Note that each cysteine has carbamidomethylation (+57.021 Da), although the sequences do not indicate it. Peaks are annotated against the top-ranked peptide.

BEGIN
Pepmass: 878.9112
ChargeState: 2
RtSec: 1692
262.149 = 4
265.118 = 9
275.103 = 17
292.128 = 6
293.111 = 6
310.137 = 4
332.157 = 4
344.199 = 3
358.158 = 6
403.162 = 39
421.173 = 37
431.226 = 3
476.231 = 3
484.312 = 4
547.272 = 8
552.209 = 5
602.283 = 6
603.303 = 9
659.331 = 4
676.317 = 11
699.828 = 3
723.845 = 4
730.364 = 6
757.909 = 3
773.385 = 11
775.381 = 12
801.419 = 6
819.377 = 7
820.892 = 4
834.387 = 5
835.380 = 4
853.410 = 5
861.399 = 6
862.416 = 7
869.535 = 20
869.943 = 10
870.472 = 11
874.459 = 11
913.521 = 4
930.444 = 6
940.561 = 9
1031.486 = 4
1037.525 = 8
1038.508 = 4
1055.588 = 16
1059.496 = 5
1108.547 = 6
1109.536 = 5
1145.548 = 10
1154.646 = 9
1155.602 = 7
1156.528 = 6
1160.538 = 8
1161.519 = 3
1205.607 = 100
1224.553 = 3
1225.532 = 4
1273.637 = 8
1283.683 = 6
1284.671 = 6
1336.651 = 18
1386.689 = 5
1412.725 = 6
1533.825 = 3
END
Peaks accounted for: 265.118 = a2, 275.103 = b2-H2O, 292.128 = internal-YQ, 293.111 = b2, 403.162 = b3-H2O, 421.173 = b3, 431.226 = internal-PAYV, 476.231 = y4, 547.272 = y5, 552.209 = b4, 603.303 = y11 2+, 676.317 = y6, 723.845 = y13-H2O 2+, 775.381 = y7, 874.459 = y8, 1037.525 = y9, 1108.547 = y10, 1205.607 = y11, 1336.651 = y12
Suggested sequence: EYQMPAYVVEAAEEK
How sure: very strong, 99%
Theoretical neutral mass: 1755.8026 Da | Precursor mass error: +3.0 ppm | Bonds covered: 10 of 14 | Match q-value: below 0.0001 | Protein: GmrSD restriction endonucleases N-terminal domain-containing protein (MXAN_0098, Q1DG42) | Protein positions: 182-196 | Species: Myxococcus xanthus | Neutral mass: 1755.808 Da | Residues whose order the peaks leave open: E1-Y2, A12-K15

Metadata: Sample source (organism): Myxococcus xanthus DK 1622. Experimental condition: strain: DK1622 background; material: cells. Proteins were subjected to digestion with trypsin. Data were collected with HCD fragmentation on Orbitrap Exploris 480.